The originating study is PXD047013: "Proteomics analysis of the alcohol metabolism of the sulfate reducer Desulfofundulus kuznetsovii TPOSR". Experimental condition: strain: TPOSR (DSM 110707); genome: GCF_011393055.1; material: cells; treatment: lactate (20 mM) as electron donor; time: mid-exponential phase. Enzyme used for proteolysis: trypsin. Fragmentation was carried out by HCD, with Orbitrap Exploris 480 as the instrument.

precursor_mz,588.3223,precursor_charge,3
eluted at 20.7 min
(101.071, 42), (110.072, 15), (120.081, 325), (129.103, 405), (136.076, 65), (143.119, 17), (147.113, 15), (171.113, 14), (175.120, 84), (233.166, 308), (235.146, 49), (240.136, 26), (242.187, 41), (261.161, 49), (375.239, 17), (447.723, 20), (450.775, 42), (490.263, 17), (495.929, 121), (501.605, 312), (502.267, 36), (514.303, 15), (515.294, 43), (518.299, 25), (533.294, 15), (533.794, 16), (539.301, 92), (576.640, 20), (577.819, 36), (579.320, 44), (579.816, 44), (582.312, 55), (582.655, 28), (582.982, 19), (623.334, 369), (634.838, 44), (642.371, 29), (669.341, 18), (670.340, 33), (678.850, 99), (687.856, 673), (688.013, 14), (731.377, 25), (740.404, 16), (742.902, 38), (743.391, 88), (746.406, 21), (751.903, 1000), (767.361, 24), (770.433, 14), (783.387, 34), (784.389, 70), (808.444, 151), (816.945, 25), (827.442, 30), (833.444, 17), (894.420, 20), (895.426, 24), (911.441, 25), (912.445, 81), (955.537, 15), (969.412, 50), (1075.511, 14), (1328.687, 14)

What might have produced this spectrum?
FLKESEELQQSLRR (firm)

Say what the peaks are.
751.903: y12 2+, 687.856: y11 2+, 623.334: y10 2+, 120.081: immonium F, 501.605: y12 3+, 233.166: a2, 808.444: y13 2+, 678.850: y11-H2O 2+, 539.301: y13 3+, 743.391: y12-NH3 2+, 175.120: y1, 261.161: b2, 579.816: y9 2+, 515.294: y8 2+, 101.071: immonium Q, 450.775: y7 2+, 242.187: int. LK, 742.902: y12-H2O 2+, 642.371: y5-NH3, 518.299: b4, 770.433: y6-NH3